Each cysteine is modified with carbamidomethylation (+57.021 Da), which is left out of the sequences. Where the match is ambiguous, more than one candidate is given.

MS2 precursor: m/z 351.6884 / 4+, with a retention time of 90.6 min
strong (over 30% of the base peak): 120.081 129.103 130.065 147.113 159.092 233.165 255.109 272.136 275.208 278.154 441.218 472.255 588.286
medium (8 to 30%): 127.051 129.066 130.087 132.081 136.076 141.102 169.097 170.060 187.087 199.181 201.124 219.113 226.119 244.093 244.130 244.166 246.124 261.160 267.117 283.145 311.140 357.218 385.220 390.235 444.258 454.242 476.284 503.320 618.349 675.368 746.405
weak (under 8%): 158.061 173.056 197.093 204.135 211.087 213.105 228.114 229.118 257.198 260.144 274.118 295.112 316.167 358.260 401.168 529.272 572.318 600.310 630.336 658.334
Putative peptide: DRISWAGDLDKK, confident
Chemical formula: C61H98N18O20
Monoisotopic mass: 1402.7205 Da
Matched intensity: 52%
Organism: Homo sapiens
Order not fixed by the main ion series: D1-R2
Annotation: y1 +K at 147.113, y2 +K at 275.208, y3 +D at 390.235, y4 +L at 503.320, y5 +D at 618.349, y6 +G at 675.368, y7 +A at 746.405, b2 +DR at 272.136, b3 +I at 385.220, b4 +S at 472.255, b5 +W at 658.334, y1-H2O at 129.103, y1-NH3 at 130.087, y2-H2O at 257.198, b2-NH3 at 255.109, b4-H2O at 454.242, b4-NH3^2 at 228.114, a4 at 444.258, a5 at 630.336, int. AG at 129.066, int. GD at 173.056, int. IS at 201.124, int. DL at 229.118, int. AGD at 244.093, int. DK at 244.130, int. SW-CO at 246.124, int. SW at 274.118, int. GDLD at 401.168, imm W at 159.092

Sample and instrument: Species: Homo sapiens. The protease here was trypsin. Precursor fragmentation: HCD.